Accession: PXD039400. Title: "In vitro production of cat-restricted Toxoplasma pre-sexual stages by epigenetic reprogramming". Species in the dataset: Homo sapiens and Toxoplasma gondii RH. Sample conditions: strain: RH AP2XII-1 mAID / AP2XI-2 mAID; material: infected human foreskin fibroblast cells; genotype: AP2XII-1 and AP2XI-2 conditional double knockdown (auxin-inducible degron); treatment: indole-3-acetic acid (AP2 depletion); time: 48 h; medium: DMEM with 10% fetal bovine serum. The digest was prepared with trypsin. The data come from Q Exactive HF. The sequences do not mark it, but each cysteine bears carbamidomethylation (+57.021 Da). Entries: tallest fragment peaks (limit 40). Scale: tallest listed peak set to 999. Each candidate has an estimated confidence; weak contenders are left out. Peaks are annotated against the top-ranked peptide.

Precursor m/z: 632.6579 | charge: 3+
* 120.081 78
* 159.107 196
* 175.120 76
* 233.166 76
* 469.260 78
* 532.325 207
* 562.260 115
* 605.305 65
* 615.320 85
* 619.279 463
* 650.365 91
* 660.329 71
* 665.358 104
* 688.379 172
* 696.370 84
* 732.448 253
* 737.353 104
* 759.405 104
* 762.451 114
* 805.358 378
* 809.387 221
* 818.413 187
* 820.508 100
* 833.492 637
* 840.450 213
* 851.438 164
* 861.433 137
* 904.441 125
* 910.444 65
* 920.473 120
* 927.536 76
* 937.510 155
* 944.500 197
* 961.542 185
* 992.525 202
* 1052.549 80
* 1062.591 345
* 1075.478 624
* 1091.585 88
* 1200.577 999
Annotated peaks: 120.08 immonium F, 175.12 y(1), 233.17 a(2), 562.26 y(6), 619.28 y(7), 696.37 b(6), 805.36 y(8), 809.39 y(16)-H2O²⁺, 818.41 y(16)²⁺, 861.43 b(17)²⁺, 904.44 y(9), 992.53 b(9), 1091.59 b(10), 1200.58 y(12)
Best match: LFGLQHPAQVWGSGGEGR
Confidence: 90%
Elemental formula: C85H126N26O24
Monoisotopic mass: 1894.9438 Da
Precursor error: +4.2 ppm
Intensity explained: 41%
Bonds covered: 7 of 17
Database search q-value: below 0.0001
Further peaks fit a co-eluting peptide: VTTQTSLPLFR [z=2] - 532.33 y(4), 833.49 y(7), 961.54 y(8), 1062.59 y(9)